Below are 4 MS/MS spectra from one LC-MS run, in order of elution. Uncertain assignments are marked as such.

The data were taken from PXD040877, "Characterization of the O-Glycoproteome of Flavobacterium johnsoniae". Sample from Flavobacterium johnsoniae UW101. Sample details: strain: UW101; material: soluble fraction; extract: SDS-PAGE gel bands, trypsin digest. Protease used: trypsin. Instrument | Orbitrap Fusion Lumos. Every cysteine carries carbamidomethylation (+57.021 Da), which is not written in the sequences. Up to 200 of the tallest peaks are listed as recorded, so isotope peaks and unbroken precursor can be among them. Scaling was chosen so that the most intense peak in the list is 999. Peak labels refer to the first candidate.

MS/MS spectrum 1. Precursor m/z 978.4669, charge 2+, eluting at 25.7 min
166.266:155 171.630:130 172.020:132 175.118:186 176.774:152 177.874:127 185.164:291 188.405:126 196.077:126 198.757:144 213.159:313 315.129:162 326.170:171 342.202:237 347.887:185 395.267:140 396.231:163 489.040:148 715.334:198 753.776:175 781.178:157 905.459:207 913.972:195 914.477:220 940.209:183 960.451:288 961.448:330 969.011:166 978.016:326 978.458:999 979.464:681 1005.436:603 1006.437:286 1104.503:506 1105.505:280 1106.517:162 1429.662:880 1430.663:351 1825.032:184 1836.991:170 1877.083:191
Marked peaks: 175.118 = y(1) +R, 1005.436 = y(8), 1104.503 = y(9) +V, 1429.662 = y(12) +PEV, 715.334 = y(12)++, 213.159 = b(2) +IV, 342.202 = b(3) +E, 185.164 = a(2), 315.129 = internal-EAN, 326.170 = internal-PEV, 1006.437 = y(8) M+1, 1105.505 = y(9) M+1, 1106.517 = y(9) M+2, 1430.663 = y(12) M+1
Likeliest peptide: IVEANPEVVSH(+15.99)NM(+15.99)ETVR (unlikely, 35%)

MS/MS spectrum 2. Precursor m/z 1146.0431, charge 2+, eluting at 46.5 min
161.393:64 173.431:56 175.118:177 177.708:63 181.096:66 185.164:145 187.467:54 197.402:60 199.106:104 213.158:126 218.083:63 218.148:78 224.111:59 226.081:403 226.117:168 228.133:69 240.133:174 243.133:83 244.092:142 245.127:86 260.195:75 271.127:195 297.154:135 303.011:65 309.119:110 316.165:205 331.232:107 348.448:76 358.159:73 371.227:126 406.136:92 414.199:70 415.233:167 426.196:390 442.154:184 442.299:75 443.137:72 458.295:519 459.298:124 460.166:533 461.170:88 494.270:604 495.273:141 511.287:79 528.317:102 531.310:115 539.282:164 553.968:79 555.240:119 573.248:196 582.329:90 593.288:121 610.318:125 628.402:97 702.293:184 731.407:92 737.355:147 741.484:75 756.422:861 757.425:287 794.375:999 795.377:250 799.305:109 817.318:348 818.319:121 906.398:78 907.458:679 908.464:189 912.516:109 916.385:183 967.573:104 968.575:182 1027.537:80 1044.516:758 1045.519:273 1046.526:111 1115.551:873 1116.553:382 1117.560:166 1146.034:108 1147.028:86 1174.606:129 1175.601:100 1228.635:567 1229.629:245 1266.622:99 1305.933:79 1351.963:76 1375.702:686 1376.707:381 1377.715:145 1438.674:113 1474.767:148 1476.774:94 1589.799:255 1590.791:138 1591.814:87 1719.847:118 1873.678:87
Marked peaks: 175.118 = y(1) +R, 494.270 = y(4) +TFA, 737.355 = y(7) +GAD, 794.375 = y(8) +G, 907.458 = y(9) +I, 1044.516 = y(10) +H, 1115.551 = y(11) +A, 1228.635 = y(12) +L, 1375.702 = y(13) +F, 1474.767 = y(14) +V, 1589.799 = y(15) +D, 244.092 = b(2) +(+42.01)-NS, 460.166 = b(4) +TD, 573.248 = b(5) +L, 702.293 = b(6) +E, 817.318 = b(7) +D, 916.385 = b(8) +V, 226.081 = b(2)-H2O, 442.154 = b(4)-H2O, 443.137 = b(4)-NH3, 555.240 = b(5)-H2O, 799.305 = b(7)-H2O, 228.133 = internal-IGG, 243.133 = internal-LE, 358.159 = internal-DLE, 461.170 = b(4) M+1, 495.273 = y(4) M+1, 795.377 = y(8) M+1, 818.319 = b(7) M+1, 908.464 = y(9) M+1, 1045.519 = y(10) M+1, 1046.526 = y(10) M+2, 1116.553 = y(11) M+1, 1117.560 = y(11) M+2, 1229.629 = y(12) M+1, 1376.707 = y(13) M+1, 1377.715 = y(13) M+2, 1590.791 = y(15) M+1
Likeliest peptide: (+42.01)-NSTDLEDVFLAHIGGADTFAR (probable, 85%)
Modifications: acetylation on the N-terminus; Chemical formula: C100H151N27O35; Error: -6.5 ppm; Share of listed intensity explained: 59%; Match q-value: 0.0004; Taxon: Flavobacterium johnsoniae

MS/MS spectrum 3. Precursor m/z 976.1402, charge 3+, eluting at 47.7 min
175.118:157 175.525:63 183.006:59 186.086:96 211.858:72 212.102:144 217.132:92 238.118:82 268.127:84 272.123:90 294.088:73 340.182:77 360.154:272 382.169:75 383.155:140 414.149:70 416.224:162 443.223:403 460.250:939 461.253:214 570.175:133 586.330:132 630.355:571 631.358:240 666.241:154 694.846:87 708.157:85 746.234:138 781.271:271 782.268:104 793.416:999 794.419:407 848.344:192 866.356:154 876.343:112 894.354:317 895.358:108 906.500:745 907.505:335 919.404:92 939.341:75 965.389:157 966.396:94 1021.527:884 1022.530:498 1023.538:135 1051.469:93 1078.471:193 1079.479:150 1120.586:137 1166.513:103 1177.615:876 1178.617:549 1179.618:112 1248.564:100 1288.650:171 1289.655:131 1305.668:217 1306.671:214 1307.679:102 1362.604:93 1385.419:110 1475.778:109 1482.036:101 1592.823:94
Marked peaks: 175.118 = y(1) +R, 460.250 = y(4) +PST, 630.355 = y(6) +GL, 793.416 = y(7) +Y, 906.500 = y(8) +I, 1021.527 = y(9) +D, 1120.586 = y(10) +V, 1177.615 = y(11) +G, 1305.668 = y(12) +Q, 1475.778 = y(14) +GL, 570.175 = b(5), 781.271 = b(7) +PN, 894.354 = b(8) +I, 965.389 = b(9) +A, 1078.471 = b(10) +L, 443.223 = y(4)-NH3, 1288.650 = y(12)-NH3, 876.343 = b(8)-H2O, 866.356 = a(8), 186.086 = internal-GQ, 212.102 = internal-PN, 272.123 = internal-GVD, 360.154 = internal-PFD, 461.253 = y(4) M+1, 631.358 = y(6) M+1, 782.268 = b(7) M+1, 794.419 = y(7) M+1, 895.358 = b(8) M+1, 907.505 = y(8) M+1, 966.396 = b(9) M+1, 1022.530 = y(9) M+1, 1023.538 = y(9) M+2, 1079.479 = b(10) M+1, 1178.617 = y(11) M+1, 1179.618 = y(11) M+2, 1289.655 = y(12)-NH3 M+1, 1306.671 = y(12) M+1, 1307.679 = y(12) M+2
Likeliest peptide: DAPFDPNIALSTGQGLQGVDIYGLPSTR + an aluminium ion in place of three protons (+23.958 Da) (site open) (probable, 90%)
Taxon: Flavobacterium johnsoniae

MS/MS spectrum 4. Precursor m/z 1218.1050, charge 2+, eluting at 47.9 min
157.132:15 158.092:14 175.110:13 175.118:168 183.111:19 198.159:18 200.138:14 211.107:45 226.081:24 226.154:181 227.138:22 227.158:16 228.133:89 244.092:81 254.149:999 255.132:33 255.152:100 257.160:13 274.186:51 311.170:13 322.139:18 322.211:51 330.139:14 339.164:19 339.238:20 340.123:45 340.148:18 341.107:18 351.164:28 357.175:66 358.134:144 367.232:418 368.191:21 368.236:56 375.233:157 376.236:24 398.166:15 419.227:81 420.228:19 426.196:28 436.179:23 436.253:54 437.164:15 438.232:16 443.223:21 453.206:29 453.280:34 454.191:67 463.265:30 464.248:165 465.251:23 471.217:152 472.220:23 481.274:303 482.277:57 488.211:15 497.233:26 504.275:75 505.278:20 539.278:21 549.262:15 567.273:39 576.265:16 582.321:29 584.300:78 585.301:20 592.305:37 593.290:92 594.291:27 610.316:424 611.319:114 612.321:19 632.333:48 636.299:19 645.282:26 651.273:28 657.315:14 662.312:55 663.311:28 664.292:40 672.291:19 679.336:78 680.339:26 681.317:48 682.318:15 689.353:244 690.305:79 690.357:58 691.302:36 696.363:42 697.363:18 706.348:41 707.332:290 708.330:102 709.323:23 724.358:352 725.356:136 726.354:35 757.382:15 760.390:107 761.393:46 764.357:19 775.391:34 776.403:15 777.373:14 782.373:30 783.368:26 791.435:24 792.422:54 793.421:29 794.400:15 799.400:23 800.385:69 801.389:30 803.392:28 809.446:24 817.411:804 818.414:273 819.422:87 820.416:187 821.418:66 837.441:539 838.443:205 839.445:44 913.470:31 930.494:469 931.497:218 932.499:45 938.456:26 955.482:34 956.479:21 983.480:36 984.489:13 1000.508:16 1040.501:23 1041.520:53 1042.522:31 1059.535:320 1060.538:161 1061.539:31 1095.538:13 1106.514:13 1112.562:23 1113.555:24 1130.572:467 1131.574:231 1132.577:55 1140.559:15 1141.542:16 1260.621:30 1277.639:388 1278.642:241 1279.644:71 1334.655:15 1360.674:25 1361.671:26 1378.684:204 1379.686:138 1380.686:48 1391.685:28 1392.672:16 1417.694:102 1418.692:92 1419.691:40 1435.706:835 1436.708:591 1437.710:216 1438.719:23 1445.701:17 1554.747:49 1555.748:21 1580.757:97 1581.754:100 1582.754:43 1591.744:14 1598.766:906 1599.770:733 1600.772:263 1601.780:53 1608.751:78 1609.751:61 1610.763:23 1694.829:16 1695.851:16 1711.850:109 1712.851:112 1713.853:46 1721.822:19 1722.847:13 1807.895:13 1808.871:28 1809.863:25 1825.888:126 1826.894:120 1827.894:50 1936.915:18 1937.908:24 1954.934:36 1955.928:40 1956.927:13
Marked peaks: 175.118 = y(1) +R, 274.186 = y(2) +V, 375.233 = y(3) +T, 504.275 = y(4) +E, 632.333 = y(5) +Q, 689.353 = y(6) +G, 760.390 = y(7) +A, 817.411 = y(8) +G, 930.494 = y(9) +I, 1059.535 = y(10) +E, 1130.572 = y(11) +A, 1277.639 = y(12) +F, 1378.684 = y(13) +T, 1435.706 = y(14) +G, 1598.766 = y(15) +Y, 1711.850 = y(16) +I, 1825.888 = y(17) +N, 1954.934 = y(18) +E, 254.149 = b(2) +(+26.02)-IN, 367.232 = b(3) +L, 481.274 = b(4) +N, 610.316 = b(5) +E, 724.358 = b(6) +N, 837.441 = b(7) +I, 1000.508 = b(8) +Y, 158.092 = y(1)-NH3, 257.160 = y(2)-NH3, 799.400 = y(8)-H2O, 800.385 = y(8)-NH3, 913.470 = y(9)-NH3, 1041.520 = y(10)-H2O, 1112.562 = y(11)-H2O, 1113.555 = y(11)-NH3, 1260.621 = y(12)-NH3, 1360.674 = y(13)-H2O, 1361.671 = y(13)-NH3, 1417.694 = y(14)-H2O, 1580.757 = y(15)-H2O, 1694.829 = y(16)-NH3, 1807.895 = y(17)-H2O, 1808.871 = y(17)-NH3, 1936.915 = y(18)-H2O, 1937.908 = y(18)-NH3, 463.265 = b(4)-H2O, 464.248 = b(4)-NH3, 592.305 = b(5)-H2O, 593.290 = b(5)-NH3, 706.348 = b(6)-H2O, 707.332 = b(6)-NH3, 820.416 = b(7)-NH3, 983.480 = b(8)-NH3, 1040.501 = b(9)-NH3, 1140.559 = b(10)-H2O, 1141.542 = b(10)-NH3, 226.154 = a(2), 339.238 = a(3), 453.280 = a(4), 582.321 = a(5), 696.363 = a(6), 809.446 = a(7), 200.138 = internal-NL-CO, 226.081 = internal-NE-H2O, 228.133 = internal-NL, 244.092 = internal-NE, 322.139 = internal-YGT, 339.164 = internal-LNE-H2O, 340.123 = internal-NEN-H2O, 357.175 = internal-LNE, 358.134 = internal-NEN, 471.217 = internal-NLNE, 227.158 = a(2) M+1, 255.152 = b(2) M+1, 368.236 = b(3) M+1, 376.236 = y(3) M+1, 465.251 = b(4)-NH3 M+1, 472.220 = internal-NLNE M+1, 482.277 = b(4) M+1, 505.278 = y(4) M+1, 594.291 = b(5)-NH3 M+1, 611.319 = b(5) M+1, 612.321 = b(5) M+2, 690.357 = y(6) M+1, 697.363 = a(6) M+1, 708.330 = b(6)-NH3 M+1, 725.356 = b(6) M+1, 726.354 = b(6) M+2, 761.393 = y(7) M+1, 801.389 = y(8)-NH3 M+1, 818.414 = y(8) M+1, 819.422 = y(8) M+2, 821.418 = b(7)-NH3 M+1, 838.443 = b(7) M+1, 839.445 = b(7) M+2, 931.497 = y(9) M+1, 932.499 = y(9) M+2, 984.489 = b(8)-NH3 M+1, 1042.522 = y(10)-H2O M+1, 1060.538 = y(10) M+1, 1061.539 = y(10) M+2, 1131.574 = y(11) M+1, 1132.577 = y(11) M+2, 1278.642 = y(12) M+1, 1279.644 = y(12) M+2, 1379.686 = y(13) M+1, 1380.686 = y(13) M+2, 1418.692 = y(14)-H2O M+1, 1419.691 = y(14)-H2O M+2, 1436.708 = y(14) M+1, 1437.710 = y(14) M+2, 1438.719 = y(14) M+3, 1581.754 = y(15)-H2O M+1, 1582.754 = y(15)-H2O M+2, 1599.770 = y(15) M+1, 1600.772 = y(15) M+2, 1601.780 = y(15) M+3, 1712.851 = y(16) M+1, 1713.853 = y(16) M+2, 1809.863 = y(17)-NH3 M+1, 1826.894 = y(17) M+1, 1827.894 = y(17) M+2, 1955.928 = y(18) M+1, 1956.927 = y(18) M+2
Likeliest peptide: (+26.02)-INLNENIYGTFAEIGAGQETVR (likely, 65%)